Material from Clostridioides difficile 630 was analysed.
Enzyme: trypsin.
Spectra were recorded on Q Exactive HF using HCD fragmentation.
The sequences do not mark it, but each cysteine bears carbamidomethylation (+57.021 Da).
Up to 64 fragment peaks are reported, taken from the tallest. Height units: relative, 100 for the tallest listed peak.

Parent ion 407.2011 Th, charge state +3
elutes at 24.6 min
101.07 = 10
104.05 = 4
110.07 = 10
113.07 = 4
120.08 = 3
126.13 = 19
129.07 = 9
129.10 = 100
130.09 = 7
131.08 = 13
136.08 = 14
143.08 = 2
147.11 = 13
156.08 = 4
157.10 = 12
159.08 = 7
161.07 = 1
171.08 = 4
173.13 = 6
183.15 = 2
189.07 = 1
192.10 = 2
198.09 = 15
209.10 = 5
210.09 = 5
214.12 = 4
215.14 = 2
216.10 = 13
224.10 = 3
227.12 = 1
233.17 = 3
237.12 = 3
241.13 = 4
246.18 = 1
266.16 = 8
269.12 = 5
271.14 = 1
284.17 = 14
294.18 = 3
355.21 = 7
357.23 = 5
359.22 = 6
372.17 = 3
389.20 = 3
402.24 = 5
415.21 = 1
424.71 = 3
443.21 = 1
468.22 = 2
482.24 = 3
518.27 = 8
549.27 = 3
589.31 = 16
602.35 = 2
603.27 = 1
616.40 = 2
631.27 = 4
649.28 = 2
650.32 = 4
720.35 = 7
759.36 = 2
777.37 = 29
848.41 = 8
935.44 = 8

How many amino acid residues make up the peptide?
Number of residues: 13.

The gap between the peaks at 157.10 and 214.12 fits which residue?
That is a gap of 57.02, so it matches glycine (G) (residue mass 57.02).

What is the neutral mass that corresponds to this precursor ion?
Subtract 1.00728 from the m/z and multiply the result by 3: 1218.581 Da.

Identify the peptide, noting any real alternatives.
#1 GVGASAGMAYAHK, 0.99

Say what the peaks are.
{"129.10": "a2", "777.37": "y7", "589.31": "y5", "198.09": "internal GAS-H2O", "136.08": "imm Y", "284.17": "y2", "216.10": "internal GAS", "131.08": "internal AS-CO", "147.11": "y1", "157.10": "b2", "110.07": "imm H", "101.07": "internal GA-CO", "129.07": "internal GA", "848.41": "y8", "518.27": "y4", "935.44": "y9", "266.16": "y2-H2O", "130.09": "y1-NH3", "159.08": "internal AS", "355.21": "y3", "720.35": "y6", "209.10": "internal AH", "104.05": "imm M", "214.12": "b3", "424.71": "y8++", "482.24": "b7-H2O", "372.17": "internal YAH", "468.22": "y9++", "443.21": "internal AYAH", "161.07": "internal GM-CO", "189.07": "internal GM"}

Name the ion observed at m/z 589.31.
mz=589.31; ion=y5; description=the last 5 residues (AYAHK), charge 1+